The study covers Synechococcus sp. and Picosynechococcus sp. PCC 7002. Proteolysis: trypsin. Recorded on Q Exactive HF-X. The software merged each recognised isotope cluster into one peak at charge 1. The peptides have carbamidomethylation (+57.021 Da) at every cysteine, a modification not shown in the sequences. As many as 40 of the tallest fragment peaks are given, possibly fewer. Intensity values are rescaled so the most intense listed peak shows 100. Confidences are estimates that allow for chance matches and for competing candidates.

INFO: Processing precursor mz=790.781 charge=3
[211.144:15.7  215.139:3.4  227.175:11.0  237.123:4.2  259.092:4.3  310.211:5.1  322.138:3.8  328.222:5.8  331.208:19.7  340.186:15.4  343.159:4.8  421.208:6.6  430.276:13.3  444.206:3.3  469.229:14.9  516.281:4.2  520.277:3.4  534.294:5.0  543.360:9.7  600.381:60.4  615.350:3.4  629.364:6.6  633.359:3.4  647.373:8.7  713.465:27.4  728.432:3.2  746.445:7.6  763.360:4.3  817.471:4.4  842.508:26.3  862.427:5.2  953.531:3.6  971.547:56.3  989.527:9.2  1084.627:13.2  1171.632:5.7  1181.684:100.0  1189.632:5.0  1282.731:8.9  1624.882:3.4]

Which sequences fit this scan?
{"LITYGVVAGDVTPIEEIGLVGVR": "99%"}

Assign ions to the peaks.
int PI (211.144) | int IT (215.139) | b2 (227.175) | int EE (259.092) | b3-H2O (310.211) | int TYG (322.138) | b3 (328.222) | y3 (331.208) | int PIE (340.186) | int VAGD (343.159) | int TYGV (421.208) | y4 (430.276) | int PIEE (469.229) | y5 (543.360) | y6 (600.381) | b6-H2O (629.364) | y12-NH3 2+ (633.359) | b6 (647.373) | y7 (713.465) | b7-H2O (728.432) | b7 (746.445) | y8 (842.508) | y9-H2O (953.531) | y9 (971.547) | b10 (989.527) | y10 (1084.627) | b12-H2O (1171.632) | y11 (1181.684) | b12 (1189.632) | y12 (1282.731) | y16 (1624.882)

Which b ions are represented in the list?
b2, b3, b6, b7, b10 and b12.

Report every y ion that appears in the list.
y3, y4, y5, y6, y7, y8, y9, y10, y11, y12 and y16.

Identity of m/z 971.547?
The annotation at m/z 971.547 is y9, which stands for the last 9 residues (EEIGLVGVR), charge 1+.